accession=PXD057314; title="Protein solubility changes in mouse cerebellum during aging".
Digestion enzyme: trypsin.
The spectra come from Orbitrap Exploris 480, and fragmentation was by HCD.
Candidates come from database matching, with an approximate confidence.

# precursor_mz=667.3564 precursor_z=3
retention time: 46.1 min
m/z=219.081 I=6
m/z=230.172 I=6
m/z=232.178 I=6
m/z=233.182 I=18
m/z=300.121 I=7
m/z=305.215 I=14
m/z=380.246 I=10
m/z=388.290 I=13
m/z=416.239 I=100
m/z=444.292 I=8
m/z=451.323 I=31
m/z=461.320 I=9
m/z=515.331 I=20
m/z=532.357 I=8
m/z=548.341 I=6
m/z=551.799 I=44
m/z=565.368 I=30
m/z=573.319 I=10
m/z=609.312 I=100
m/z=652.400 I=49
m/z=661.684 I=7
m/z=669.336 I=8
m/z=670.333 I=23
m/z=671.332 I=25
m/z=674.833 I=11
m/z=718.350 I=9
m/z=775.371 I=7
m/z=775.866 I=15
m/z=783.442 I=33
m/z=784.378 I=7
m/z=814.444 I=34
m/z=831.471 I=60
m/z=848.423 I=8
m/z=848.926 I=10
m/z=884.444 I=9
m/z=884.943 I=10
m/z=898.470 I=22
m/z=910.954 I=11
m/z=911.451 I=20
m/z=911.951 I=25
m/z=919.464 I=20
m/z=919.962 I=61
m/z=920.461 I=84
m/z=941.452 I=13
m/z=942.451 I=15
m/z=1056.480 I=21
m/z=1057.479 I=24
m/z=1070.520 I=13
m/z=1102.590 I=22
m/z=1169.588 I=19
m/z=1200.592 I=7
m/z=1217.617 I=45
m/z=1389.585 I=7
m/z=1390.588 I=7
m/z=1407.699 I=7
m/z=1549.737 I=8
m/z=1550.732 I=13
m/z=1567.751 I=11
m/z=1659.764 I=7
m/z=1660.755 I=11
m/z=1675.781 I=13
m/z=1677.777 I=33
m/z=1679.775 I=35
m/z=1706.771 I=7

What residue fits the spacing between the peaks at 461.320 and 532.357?
Here the gap is 71.037, a match for alanine (A) with its residue mass of 71.037.

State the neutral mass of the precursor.
It comes to 1999.047 Da, via (m/z − 1.00728) × 3.

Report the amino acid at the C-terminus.
Lysine (K).

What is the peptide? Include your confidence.
1) (tmtpro)-RAPSDVGDDMSNK(tmtpro) [99%]

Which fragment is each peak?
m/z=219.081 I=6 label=int MS
m/z=230.172 I=6 label=none
m/z=232.178 I=6 label=none
m/z=233.182 I=18 label=none
m/z=300.121 I=7 label=int PSD
m/z=305.215 I=14 label=intact tag
m/z=380.246 I=10 label=none
m/z=388.290 I=13 label=none
m/z=416.239 I=100 label=b5^2
m/z=444.292 I=8 label=none
m/z=451.323 I=31 label=y1
m/z=461.320 I=9 label=b1
m/z=515.331 I=20 label=b2-17
m/z=532.357 I=8 label=b2
m/z=548.341 I=6 label=y2-17
m/z=551.799 I=44 label=b8^2
m/z=565.368 I=30 label=y2
m/z=573.319 I=10 label=none
m/z=609.312 I=100 label=b9^2
m/z=652.400 I=49 label=y3
m/z=661.684 I=7 label=p-17^3
m/z=669.336 I=8 label=none
m/z=670.333 I=23 label=none
m/z=671.332 I=25 label=none
m/z=674.833 I=11 label=b10^2
m/z=718.350 I=9 label=b11^2
m/z=775.371 I=7 label=b12^2
m/z=775.866 I=15 label=none
m/z=783.442 I=33 label=y4
m/z=784.378 I=7 label=none
m/z=814.444 I=34 label=b5-17
m/z=831.471 I=60 label=b5
m/z=848.423 I=8 label=none
m/z=848.926 I=10 label=none
m/z=884.444 I=9 label=none
m/z=884.943 I=10 label=none
m/z=898.470 I=22 label=y5
m/z=910.954 I=11 label=none
m/z=911.451 I=20 label=none
m/z=911.951 I=25 label=none
m/z=919.464 I=20 label=none
m/z=919.962 I=61 label=none
m/z=920.461 I=84 label=none
m/z=941.452 I=13 label=none
m/z=942.451 I=15 label=none
m/z=1056.480 I=21 label=none
m/z=1057.479 I=24 label=none
m/z=1070.520 I=13 label=y7
m/z=1102.590 I=22 label=b8
m/z=1169.588 I=19 label=y8
m/z=1200.592 I=7 label=b9-17
m/z=1217.617 I=45 label=b9
m/z=1389.585 I=7 label=none
m/z=1390.588 I=7 label=none
m/z=1407.699 I=7 label=none
m/z=1549.737 I=8 label=b12
m/z=1550.732 I=13 label=b12 isotope
m/z=1567.751 I=11 label=none
m/z=1659.764 I=7 label=none
m/z=1660.755 I=11 label=none
m/z=1675.781 I=13 label=none
m/z=1677.777 I=33 label=none
m/z=1679.775 I=35 label=none
m/z=1706.771 I=7 label=none

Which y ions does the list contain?
y1, y2, y3, y4, y5, y7 and y8.

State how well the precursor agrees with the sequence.
Error +9.2 ppm vs. calculated m/z 667.3503.

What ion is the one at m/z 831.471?
m/z 831.471, ion b5, the first 5 residues (RAPSD), charge 1+.

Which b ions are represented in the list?
b1, b2, b5, b8, b9, b10, b11 and b12.